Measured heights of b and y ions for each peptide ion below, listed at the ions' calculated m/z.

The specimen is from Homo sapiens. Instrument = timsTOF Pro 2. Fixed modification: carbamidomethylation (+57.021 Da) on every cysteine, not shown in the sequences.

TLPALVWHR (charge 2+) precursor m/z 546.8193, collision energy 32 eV
498.257/100 <y3+>;312.178/84 <y2+>;597.326/77 <y4+>;710.410/44 <y5+>;878.500/39 <y7+>;781.461/19 <b7+>;781.447/18 <y6+>

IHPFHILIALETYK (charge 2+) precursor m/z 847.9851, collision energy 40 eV
251.150/100 <b2+>;837.472/91 <y7+>;310.176/84 <y2+>;950.556/76 <y8+>;653.350/67 <y5+>;1042.620/57 <b9+>;632.330/53 <b5+>;1063.640/52 <y9+>
858.498/49 <b7+>;1444.820/47 <y12+>;411.224/40 <y3+>;540.266/40 <y4+>;1200.699/38 <y10+>;971.583/33 <b8+>;724.388/26 <y6+>;495.271/25 <b4+>
1155.704/15 <b10+>;745.414/13 <b6+>

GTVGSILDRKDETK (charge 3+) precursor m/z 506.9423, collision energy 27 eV
631.341/100 <y11++>;680.875/38 <y12++>;620.325/25 <y5+>;492.230/24 <y4+>;446.230/22 <y7++>;388.717/22 <y6++>;602.830/21 <y10++>;559.314/19 <y9++>
743.393/17 <b8+>;891.453/15 <y7+>;377.203/12 <y3+>;1004.537/12 <y8+>;776.426/11 <y6+>;686.857/9 <b13++>;1261.675/9 <y11+>;502.772/7 <y8++>
258.145/4 <b3+>;248.160/4 <y2+>

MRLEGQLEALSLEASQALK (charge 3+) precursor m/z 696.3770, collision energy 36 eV
715.356/100 <b6+>;746.404/87 <y7+>;571.305/74 <b10++>;828.440/71 <b7+>;1228.635/64 <b11+>;530.276/63 <b4+>;946.520/59 <y9+>;514.763/54 <b9++>
617.362/54 <y6+>;473.764/50 <y9++>;479.245/50 <b8++>;735.885/50 <b13++>;288.149/40 <b2+>;587.297/29 <b5+>;1059.604/28 <y10+>;1141.603/28 <b10+>
414.723/27 <b7++>;546.325/27 <y5+>;957.482/15 <b8+>;1028.519/13 <b9+>

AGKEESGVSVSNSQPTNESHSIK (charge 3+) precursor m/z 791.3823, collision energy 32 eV
1058.493/100 <y20++>;458.230/92 <y8++>;1012.506/88 <y9+>;506.757/83 <y9++>;347.229/77 <y3+>;616.791/70 <b13++>;680.821/60 <b14++>;659.299/58 <b7+>
814.405/58 <y7+>;845.400/57 <b9+>;758.368/54 <b8+>;807.890/53 <y15++>;1341.639/48 <y12+>;484.288/45 <y4+>;516.254/43 <b11++>;929.451/40 <y18++>
614.302/38 <y11++>;1428.671/38 <y13+>;915.453/37 <y8+>;764.374/33 <y14++>;1360.634/33 <b14+>;571.320/30 <y5+>;1227.596/25 <y11+>;1113.517/22 <b22++>
573.275/22 <b12++>;993.972/21 <y19++>;1013.459/20 <b20++>;1145.543/20 <b12+>;386.203/19 <b4+>;1140.564/19 <y10+>;671.323/11 <y12++>;901.414/11 <b18++>
779.871/10 <b16++>;515.246/9 <b5+>;714.839/9 <y13++>;944.468/9 <b10+>;1232.575/9 <b13+>;257.161/8 <b3+>;602.278/8 <b6+>;700.362/8 <y6+>
1031.500/8 <b11+>

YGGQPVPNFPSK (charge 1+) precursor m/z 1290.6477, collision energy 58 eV
689.362/100 <y6+>;885.483/26 <y8+>;1144.542/26 <b11+>;960.457/18 <b9+>;1070.563/17 <y10+>;406.172/15 <b4+>;503.225/15 <b5+>;1057.510/14 <b10+>
813.389/14 <b8+>;478.266/8 <y4+>;602.293/8 <b6+>;699.346/8 <b7+>;788.430/8 <y7+>;592.309/4 <y5+>;331.198/4 <y3+>;1127.584/4 <y11+>

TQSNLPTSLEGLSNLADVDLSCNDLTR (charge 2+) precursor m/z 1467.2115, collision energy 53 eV
1071.532/100 <b10+>;865.383/90 <y7+>;1307.590/69 <y11+>;778.351/54 <y6+>;1626.833/48 <b16+>;1093.494/44 <y9+>;618.321/23 <y5+>;978.467/21 <y8+>

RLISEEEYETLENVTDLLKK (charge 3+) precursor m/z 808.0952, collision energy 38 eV
717.451/100 <y6+>;510.753/63 <b8++>;383.277/60 <b3+>;575.275/56 <b9++>;625.799/56 <b10++>;1059.604/53 <y9+>;501.376/37 <y4+>;1020.500/36 <b8+>
1250.590/31 <b10+>;616.403/29 <y5+>;1020.505/27 <y17++>;701.893/25 <y12++>;429.222/13 <b7++>;857.436/13 <b7+>;275.208/12 <y2+>;728.394/12 <b6+>
1149.542/11 <b9+>;1273.736/11 <y11+>